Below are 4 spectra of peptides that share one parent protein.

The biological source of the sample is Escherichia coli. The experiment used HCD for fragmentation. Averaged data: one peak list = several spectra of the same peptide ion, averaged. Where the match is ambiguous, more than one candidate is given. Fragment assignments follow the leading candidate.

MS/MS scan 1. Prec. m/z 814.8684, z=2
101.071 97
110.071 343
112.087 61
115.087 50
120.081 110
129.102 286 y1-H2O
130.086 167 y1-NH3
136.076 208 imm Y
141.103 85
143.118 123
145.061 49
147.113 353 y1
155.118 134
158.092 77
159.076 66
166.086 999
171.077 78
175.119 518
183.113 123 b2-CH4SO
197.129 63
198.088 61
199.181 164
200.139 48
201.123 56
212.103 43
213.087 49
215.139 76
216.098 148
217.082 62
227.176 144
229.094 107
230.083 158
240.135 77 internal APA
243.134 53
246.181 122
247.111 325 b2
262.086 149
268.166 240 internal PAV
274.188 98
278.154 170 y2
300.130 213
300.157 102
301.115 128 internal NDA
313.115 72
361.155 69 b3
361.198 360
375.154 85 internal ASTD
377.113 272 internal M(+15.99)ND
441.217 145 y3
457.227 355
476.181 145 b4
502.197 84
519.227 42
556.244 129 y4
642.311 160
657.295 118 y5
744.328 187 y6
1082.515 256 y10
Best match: VM(+15.99)NDAPAVASTDYMK
Probability: 99%

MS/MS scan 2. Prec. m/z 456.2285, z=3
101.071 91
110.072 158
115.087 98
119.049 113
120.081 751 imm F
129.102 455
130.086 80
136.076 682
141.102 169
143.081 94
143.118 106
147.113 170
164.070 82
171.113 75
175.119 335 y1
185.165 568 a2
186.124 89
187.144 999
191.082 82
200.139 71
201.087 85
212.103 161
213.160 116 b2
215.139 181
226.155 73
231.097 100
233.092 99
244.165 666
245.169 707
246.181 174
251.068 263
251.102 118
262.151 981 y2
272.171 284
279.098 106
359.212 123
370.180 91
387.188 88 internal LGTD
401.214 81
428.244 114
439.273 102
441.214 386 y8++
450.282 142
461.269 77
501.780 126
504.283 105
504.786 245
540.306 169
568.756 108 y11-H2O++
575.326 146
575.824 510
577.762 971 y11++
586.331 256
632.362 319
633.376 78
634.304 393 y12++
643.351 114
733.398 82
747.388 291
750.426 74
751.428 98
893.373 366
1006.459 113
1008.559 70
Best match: VLGTDGFGRSDSR
Probability: 99%

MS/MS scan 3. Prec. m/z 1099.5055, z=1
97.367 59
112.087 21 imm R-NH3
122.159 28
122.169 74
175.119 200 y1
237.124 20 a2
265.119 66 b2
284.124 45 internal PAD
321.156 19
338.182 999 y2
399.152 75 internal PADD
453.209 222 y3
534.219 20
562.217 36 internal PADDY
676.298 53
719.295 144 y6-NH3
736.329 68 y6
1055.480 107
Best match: TYVPADDYR
Probability: 99%

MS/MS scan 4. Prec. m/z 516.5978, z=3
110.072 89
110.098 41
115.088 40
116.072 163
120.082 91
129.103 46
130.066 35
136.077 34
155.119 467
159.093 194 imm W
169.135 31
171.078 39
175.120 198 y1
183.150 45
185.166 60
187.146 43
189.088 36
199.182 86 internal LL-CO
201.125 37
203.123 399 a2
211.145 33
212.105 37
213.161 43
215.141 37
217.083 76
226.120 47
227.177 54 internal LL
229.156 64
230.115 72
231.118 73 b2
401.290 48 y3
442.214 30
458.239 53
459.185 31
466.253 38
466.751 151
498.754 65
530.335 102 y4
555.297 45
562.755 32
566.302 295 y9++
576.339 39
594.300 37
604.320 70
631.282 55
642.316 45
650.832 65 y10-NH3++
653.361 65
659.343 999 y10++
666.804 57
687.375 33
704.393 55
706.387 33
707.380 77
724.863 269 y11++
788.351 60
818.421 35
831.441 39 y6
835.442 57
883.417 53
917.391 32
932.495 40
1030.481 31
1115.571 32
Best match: VMWGSRWDELLR
Probability: 99%

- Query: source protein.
  Pyruvate dehydrogenase E1 component (aceE, P0AFG8).

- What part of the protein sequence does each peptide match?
  VMWGSRWDELLR (293-304), VMNDAPAVASTDYMK (792-806), TYVPADDYR (814-822), VLGTDGFGRSDSR (823-835).

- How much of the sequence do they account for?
  The coverage comes to 49 of 887 residues, or 6%.